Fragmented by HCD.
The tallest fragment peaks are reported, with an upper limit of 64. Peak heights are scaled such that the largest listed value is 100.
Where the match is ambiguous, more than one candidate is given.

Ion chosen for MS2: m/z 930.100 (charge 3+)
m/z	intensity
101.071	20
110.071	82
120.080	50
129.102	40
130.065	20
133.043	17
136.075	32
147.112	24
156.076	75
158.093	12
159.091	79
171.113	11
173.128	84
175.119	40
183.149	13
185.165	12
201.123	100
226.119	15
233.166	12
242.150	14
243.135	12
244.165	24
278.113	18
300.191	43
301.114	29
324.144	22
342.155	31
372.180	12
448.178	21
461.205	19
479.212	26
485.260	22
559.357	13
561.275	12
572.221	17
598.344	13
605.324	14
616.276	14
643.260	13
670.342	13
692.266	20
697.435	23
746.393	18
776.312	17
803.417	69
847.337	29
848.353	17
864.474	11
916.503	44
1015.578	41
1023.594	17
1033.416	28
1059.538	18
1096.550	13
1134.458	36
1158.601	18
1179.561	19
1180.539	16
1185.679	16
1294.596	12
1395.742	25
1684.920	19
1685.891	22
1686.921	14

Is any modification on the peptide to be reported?
Modified: yes (carbamidomethylation on C13 and carbamidomethylation on C18).

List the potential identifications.
SLVLQRPQTWADC(cam)VTWAC(cam)HHWH [99%]

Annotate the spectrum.
y1 at 156.08, y2 at 342.16, y3 at 479.21, y4 at 616.28, y5 at 776.31, y6 at 847.34, y7 at 1033.42, y8 at 1134.46, y20^2+ at 1294.60, b2 at 201.12, b3 at 300.19, b6 at 697.44, b9 at 1023.59, b12 at 1395.74, y2-H2O at 324.14, y3-H2O at 461.21, a2 at 173.13, int(PQ) at 226.12, int(LQ) at 242.15, Q immonium at 101.07, H immonium at 110.07, C(cam) immonium at 133.04, W immonium at 159.09

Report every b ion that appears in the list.
b2, b3, b6, b9 and b12.